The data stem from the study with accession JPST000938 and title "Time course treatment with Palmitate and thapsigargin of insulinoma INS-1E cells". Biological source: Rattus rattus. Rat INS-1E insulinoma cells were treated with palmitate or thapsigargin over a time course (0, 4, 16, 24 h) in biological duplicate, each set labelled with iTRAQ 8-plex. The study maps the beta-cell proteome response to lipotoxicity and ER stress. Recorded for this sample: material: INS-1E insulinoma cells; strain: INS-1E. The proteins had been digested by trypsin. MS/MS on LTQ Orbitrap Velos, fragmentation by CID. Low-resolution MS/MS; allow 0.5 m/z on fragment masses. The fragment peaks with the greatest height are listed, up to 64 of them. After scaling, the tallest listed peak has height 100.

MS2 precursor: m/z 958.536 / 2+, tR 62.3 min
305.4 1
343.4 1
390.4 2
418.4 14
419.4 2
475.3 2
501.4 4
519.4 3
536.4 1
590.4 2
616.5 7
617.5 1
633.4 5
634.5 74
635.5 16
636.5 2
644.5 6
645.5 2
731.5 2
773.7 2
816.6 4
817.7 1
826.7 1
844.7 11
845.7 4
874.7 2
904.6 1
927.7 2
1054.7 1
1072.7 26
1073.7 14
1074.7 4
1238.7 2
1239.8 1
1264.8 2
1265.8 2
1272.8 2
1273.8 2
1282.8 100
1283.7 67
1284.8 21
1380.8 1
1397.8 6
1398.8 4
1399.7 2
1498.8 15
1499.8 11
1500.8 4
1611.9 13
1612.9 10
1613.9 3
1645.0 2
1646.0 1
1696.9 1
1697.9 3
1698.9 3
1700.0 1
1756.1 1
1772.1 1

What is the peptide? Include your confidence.
(itraq8)-LTDPIPTTETSIAPR
How sure: 0.99

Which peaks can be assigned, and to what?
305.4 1 unknown
343.4 1 unknown
390.4 2 a1
418.4 14 b1
419.4 2 b1 13C
475.3 2 unknown
501.4 4 b2-H2O
519.4 3 b2
536.4 1 unknown
590.4 2 unknown
616.5 7 b3-H2O
617.5 1 b3-H2O 13C
633.4 5 unknown
634.5 74 b3
635.5 16 b3 13C
636.5 2 unknown
644.5 6 y6
645.5 2 y6 13C
731.5 2 b4
773.7 2 unknown
816.6 4 a5
817.7 1 unknown
826.7 1 unknown
844.7 11 b5
845.7 4 b5 13C
874.7 2 unknown
904.6 1 unknown
927.7 2 unknown
1054.7 1 y10-H2O
1072.7 26 y10
1073.7 14 y10 13C
1074.7 4 unknown
1238.7 2 unknown
1239.8 1 unknown
1264.8 2 y12-H2O
1265.8 2 y12-NH3
1272.8 2 b9
1273.8 2 b9 13C
1282.8 100 y12
1283.7 67 y12 13C
1284.8 21 unknown
1380.8 1 unknown
1397.8 6 y13
1398.8 4 y13 13C
1399.7 2 unknown
1498.8 15 y14
1499.8 11 y14 13C
1500.8 4 unknown
1611.9 13 unknown
1612.9 10 unknown
1613.9 3 unknown
1645.0 2 b13
1646.0 1 b13 13C
1696.9 1 unknown
1697.9 3 unknown
1698.9 3 unknown
1700.0 1 unknown
1756.1 1 unknown
1772.1 1 unknown

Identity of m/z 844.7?
At m/z 844.7 the ion is b5, which denotes the first 5 residues (LTDPI), charge 1+.